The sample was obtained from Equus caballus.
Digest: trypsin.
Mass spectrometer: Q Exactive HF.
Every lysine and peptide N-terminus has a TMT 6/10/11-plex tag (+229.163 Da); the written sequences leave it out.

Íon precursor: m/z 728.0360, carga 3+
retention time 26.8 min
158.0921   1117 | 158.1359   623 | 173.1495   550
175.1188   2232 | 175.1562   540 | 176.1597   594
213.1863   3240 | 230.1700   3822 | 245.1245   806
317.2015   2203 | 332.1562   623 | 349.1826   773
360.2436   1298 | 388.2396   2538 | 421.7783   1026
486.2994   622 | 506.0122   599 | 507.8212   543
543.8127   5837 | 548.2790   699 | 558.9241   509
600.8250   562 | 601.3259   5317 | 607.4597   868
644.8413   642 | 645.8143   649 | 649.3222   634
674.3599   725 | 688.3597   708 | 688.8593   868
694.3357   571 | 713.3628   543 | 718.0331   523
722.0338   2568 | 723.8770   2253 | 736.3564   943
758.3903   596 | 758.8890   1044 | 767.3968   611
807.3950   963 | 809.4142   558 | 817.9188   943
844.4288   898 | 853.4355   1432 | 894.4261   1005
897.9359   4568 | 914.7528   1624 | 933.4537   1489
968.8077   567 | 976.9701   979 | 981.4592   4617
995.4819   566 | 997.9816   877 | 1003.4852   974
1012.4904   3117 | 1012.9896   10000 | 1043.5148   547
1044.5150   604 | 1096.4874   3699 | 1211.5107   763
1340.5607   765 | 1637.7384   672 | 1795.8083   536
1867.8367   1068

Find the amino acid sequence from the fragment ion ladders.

Since the precursor at m/z 728.0360 has charge 3+, its neutral mass is 2181.086 Da.

y series, C-terminal residue first, counted from water plus a proton (19.018):
y1 175.1188: +156.1010 = R
y3 349.1826: +174.0638 = a gap that may be A + C, or S + S (this step gives no order)
y5 548.2790: +199.0964 = a gap that may be A + Q (this step gives no order)
y6 649.3222: +101.0432 = T
y7 736.3564: +87.0342 = S
y8 807.3950: +71.0386 = A
y9 894.4261: +87.0311 = S
y10 981.4592: +87.0331 = S
y11 1096.4874: +115.0282 = D
y12 1211.5107: +115.0233 = D
y13 1340.5607: +129.0500 = E
Difference between MH+ and the last y ion: 841.53 = a gap of unknown composition

Beginning at a proton (1.007), read the b ions from the N-terminus:
b1 317.2015: +316.1942 = S with the terminal +229.16
b2 388.2396: +71.0381 = A

Joining the ladders at b 388.2396 and y 1340.5607: 454.30 = a gap that may be K(+229.16) + P (this step gives no order)

Sequence with mass gaps: SA[454.30 Da]EDDSSAST[199.0964 Da][174.0638 Da]R.

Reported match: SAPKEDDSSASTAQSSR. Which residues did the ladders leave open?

PK(+229.16) weighs 454.311, for the gap of 454.30.
AQ weighs 199.096, for the gap of 199.0964.
SS weighs 174.064, for the gap of 174.0638.
The whole peptide comes to 2181.092 Da, against 2181.086 measured.

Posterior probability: 99%
Interpreted peaks: [(158.0921, "y1-NH3"), (175.1188, "y1"), (230.1700, "tag ion"), (245.1245, "y2-NH3"), (317.2015, "b1"), (332.1562, "y3-NH3"), (349.1826, "y3"), (360.2436, "a2"), (388.2396, "b2"), (421.7783, "b4++"), (486.2994, "b5++"), (543.8127, "b6++"), (548.2790, "y5"), (601.3259, "b7++"), (644.8413, "b8++"), (649.3222, "y6"), (688.3597, "b9++"), (688.8593, "b9++ isotope"), (722.0338, "prec-H2O+++"), (723.8770, "b10++"), (736.3564, "y7"), (758.3903, "b11-H2O++"), (758.8890, "b11-H2O++ isotope"), (767.3968, "b11++"), (807.3950, "y8"), (817.9188, "b12++"), (844.4288, "b13-H2O++"), (853.4355, "b13++"), (894.4261, "y9"), (897.9359, "y15++"), (933.4537, "y16++"), (981.4592, "y10"), (995.4819, "b16-H2O++"), (1096.4874, "y11"), (1211.5107, "y12"), (1340.5607, "y13")]